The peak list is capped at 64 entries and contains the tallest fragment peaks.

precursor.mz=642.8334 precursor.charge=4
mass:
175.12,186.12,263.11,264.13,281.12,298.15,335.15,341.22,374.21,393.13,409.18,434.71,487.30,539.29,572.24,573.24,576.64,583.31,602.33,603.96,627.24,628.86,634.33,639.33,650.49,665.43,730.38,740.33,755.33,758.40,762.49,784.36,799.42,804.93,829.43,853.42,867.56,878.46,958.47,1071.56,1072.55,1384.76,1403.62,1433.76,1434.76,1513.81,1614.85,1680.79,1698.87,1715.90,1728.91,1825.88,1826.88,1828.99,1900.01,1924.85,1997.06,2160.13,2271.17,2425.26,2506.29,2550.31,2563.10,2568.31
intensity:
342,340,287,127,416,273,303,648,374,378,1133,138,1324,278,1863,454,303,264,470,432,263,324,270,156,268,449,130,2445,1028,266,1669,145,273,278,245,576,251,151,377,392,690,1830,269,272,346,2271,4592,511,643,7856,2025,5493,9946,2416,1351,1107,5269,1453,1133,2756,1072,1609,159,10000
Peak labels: y1 = 175.12; y3 = 374.21; y4 = 487.30; y5 = 602.33; y6 = 730.38; y10^2 = 628.86; y11 = 1384.76; y12 = 1513.81; y13 = 1614.85; y14 = 1715.90; y15 = 1828.99; y16 = 1900.01; y17 = 1997.06; y18 = 2160.13; y20 = 2425.26; b2 = 281.12; b3 = 409.18; b4 = 572.24; b5^2 = 335.15; b6 = 740.33; b7 = 853.42; y13-NH3^2 = 799.42; y14-NH3 = 1698.87; y18-H2O^2 = 1071.56; y19-NH3 = 2271.17; b2-H2O = 263.11; precursor = 2568.31
Proposed sequence: (+42.01)-THQYPALTTEQKRELQDIAQR
Estimated confidence: 0.99
Modified residues: acetylation on the N-terminus
Formula: C110H178N34O37
Monoisotopic mass: 2567.3092 Da
Precursor mass error: -1.8 ppm
Matched intensity: 61%
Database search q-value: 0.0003
Residues the ladder does not order: K12-L15, A19-Q20

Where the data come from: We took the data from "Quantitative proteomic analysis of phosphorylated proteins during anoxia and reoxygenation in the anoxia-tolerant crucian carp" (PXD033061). The sample analysed here came from Carassius carassius. Conditions of this sample: material: brain; extract: phosphopeptides (TiO2 enrichment). The peptides come from proteins digested with trypsin. Data acquired on Q Exactive.